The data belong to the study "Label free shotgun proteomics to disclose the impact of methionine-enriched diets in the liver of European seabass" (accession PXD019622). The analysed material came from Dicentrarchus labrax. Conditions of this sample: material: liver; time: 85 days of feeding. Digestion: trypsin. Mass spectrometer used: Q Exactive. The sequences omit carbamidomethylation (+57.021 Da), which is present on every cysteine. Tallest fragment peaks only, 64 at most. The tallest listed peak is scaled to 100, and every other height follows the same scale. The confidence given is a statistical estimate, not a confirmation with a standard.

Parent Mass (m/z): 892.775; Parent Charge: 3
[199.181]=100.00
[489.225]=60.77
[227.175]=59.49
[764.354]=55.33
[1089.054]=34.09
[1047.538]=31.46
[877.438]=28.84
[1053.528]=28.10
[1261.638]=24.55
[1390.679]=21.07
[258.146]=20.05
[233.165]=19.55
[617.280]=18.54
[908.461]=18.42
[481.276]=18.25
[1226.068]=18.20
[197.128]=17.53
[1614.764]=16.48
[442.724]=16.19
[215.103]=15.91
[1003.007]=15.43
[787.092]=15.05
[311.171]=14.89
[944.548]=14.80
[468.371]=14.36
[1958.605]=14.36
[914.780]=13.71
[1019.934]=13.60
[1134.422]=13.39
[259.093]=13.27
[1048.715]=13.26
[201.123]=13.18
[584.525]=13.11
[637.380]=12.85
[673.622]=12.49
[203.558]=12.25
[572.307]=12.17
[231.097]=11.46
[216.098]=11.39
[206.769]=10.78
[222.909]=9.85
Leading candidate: LLEGSFTSQVSHEVDGLIFQPCGR (0.90)
Chemical formula: C117H182N32O38S
Monoisotopic mass: 2675.3014 Da
Intensity explained: 49%
Protein's organism: Dicentrarchus labrax
Order taken from the database: E3-V10, S11-H12, V14-D15, G16-L17, P21-R24
Fragment ions: a2+ at 199.18; y4+ at 489.23; b2+ at 227.18; y6+ at 764.35; y9+ at 1047.54; y7+ at 877.44; y11+ at 1261.64; y12+ at 1390.68; y5+ at 617.28; y14+ at 1614.76; internal-VD at 215.10; internal-SQ at 216.10